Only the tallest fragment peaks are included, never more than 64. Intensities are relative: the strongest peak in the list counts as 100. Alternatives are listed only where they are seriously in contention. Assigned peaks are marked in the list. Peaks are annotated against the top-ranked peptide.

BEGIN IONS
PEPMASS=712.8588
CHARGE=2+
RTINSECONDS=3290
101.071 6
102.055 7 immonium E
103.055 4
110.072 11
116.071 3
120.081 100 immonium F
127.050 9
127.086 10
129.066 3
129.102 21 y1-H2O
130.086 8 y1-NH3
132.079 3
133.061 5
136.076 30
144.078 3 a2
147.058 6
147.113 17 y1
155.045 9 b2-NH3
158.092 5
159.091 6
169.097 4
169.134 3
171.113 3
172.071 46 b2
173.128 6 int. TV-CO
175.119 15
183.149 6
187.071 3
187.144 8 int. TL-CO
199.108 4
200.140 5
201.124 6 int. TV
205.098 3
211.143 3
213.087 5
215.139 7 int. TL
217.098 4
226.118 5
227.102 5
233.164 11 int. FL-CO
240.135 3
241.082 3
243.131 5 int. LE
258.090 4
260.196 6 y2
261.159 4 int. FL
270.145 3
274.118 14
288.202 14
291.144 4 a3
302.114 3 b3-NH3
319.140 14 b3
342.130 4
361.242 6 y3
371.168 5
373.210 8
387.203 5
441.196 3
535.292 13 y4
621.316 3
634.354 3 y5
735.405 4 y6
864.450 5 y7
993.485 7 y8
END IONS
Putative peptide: GNFLEETVC[Propionamide]TLK (90%)
Mods: propionamide on C9
Molecular formula: C62H101N15O21S
Calculated monoisotopic mass: 1423.7017 Da
Intensity explained: 58%
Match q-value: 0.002
Precursor neutral mass: 1423.703 Da

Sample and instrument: Proteins were cut into peptides with trypsin. Fragmentation was done with HCD.